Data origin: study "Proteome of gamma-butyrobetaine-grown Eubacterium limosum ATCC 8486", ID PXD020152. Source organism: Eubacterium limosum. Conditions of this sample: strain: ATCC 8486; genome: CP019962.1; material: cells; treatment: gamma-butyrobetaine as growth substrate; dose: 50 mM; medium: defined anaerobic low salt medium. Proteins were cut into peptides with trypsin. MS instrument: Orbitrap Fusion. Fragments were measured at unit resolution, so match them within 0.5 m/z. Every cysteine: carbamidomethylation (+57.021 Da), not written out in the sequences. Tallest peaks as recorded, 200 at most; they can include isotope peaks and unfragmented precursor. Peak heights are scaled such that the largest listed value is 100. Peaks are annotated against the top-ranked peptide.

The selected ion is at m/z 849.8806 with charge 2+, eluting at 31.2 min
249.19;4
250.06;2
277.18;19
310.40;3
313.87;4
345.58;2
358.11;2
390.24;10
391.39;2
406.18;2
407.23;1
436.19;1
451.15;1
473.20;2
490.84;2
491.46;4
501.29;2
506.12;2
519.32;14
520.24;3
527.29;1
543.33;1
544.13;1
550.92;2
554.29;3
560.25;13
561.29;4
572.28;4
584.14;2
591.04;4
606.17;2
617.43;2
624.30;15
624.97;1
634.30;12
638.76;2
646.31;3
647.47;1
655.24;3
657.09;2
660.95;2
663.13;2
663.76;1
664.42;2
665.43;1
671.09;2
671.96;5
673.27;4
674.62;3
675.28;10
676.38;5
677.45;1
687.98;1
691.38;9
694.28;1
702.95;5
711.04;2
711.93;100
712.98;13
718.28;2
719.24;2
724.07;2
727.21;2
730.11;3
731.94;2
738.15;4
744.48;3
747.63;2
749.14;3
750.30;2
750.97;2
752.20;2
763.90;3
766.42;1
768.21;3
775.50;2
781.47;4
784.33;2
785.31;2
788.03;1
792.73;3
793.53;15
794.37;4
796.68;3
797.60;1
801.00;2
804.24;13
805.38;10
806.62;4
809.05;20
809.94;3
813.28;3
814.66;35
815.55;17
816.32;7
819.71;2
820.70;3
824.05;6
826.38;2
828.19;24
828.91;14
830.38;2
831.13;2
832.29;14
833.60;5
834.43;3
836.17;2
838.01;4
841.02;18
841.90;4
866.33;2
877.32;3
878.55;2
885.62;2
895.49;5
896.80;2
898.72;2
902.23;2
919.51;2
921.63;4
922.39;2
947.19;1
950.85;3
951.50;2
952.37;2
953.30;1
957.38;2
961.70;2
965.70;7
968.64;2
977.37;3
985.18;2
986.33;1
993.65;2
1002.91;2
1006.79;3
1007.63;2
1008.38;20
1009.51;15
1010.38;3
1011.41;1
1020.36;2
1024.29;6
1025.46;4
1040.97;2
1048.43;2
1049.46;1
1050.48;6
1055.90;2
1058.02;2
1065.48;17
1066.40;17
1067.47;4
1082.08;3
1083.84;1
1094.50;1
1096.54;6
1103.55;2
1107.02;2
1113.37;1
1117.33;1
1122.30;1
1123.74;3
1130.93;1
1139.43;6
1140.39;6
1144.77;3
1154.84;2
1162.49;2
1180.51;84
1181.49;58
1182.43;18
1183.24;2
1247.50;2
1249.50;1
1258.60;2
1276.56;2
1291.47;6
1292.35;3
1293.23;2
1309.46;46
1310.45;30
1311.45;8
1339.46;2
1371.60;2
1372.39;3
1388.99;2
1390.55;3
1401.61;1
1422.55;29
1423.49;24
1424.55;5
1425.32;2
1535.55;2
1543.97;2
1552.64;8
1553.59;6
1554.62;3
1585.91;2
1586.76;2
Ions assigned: 249.19: a2+; 277.18: b2+; 390.24: b3+; 391.39: b3+ 13C; 519.32: b4+; 520.24: b4+ 13C; 560.25: y4+; 561.29: y4+ 13C; 634.30: b5+; 673.27: b6-H2O+; 675.28: y5+; 676.38: y5+ 13C; 691.38: b6+; 711.93: y12++; 793.53: y13++; 804.24: y6+; 841.02: parent-H2O++; 877.32: b8-H2O+; 895.49: b8+; 1008.38: y8+; 1009.51: y8+ 13C; 1048.43: y9-NH3+; 1049.46: y9-NH3+ 13C; 1065.48: y9+; 1139.43: b10+; 1180.51: y10+; 1181.49: y10+ 13C; 1291.47: y11-H2O+; 1292.35: y11-H2O+ 13C; 1309.46: y11+; 1310.45: y11+ 13C; 1422.55: y12+; 1423.49: y12+ 13C; 1552.64: b13+; 1553.59: b13+ 13C
Rank 1: IYLEN(+0.98)GGFEDSYYK (almost certain, 99%)
Molecular formula: C79H107N15O27
Cleavages seen: 10 of 13
Measured neutral mass: 1697.747 Da